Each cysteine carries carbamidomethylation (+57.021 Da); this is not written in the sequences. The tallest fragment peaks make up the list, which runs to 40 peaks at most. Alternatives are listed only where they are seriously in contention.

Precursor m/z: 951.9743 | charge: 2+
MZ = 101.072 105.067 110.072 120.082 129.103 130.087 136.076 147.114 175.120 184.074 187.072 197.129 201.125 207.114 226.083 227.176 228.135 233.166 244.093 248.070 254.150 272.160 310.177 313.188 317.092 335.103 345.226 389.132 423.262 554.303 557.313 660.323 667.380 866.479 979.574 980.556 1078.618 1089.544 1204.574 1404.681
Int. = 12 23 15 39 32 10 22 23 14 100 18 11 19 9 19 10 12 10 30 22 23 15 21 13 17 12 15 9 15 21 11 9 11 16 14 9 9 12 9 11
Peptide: SCSFTNQVLAQIMLYK
Assignment confidence: near certain
Could also be: -
Molecular formula: C84H135N21O25S2; Theoretical neutral mass: 1901.9379 Da; Mass error: -2.0 ppm; Bond coverage: 10 of 15; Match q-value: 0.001; Source protein: Adenosylhomocysteinase (cys-18, V5INR2); Protein positions: 362-377; Neutral mass: 1901.934 Da; Peptide ends: one end was not made by the enzyme
Interpreted peaks: y1 at 147.114, y2 at 310.177, y3 at 423.262, y4 at 554.303, y5 at 667.380, y7 at 866.479, y8 at 979.574, y9 at 1078.618, b2 at 248.070, b3 at 335.103, y1-H2O at 129.103, y1-NH3 at 130.087, b3-H2O at 317.092, internal-LAQ at 313.188, Imm-Q at 101.072, Imm-F at 120.082, Imm-Y at 136.076

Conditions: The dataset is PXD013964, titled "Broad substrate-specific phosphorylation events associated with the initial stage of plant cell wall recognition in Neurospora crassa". Derived from Neurospora crassa. Protease for the digest: trypsin. Acquired on Q Exactive.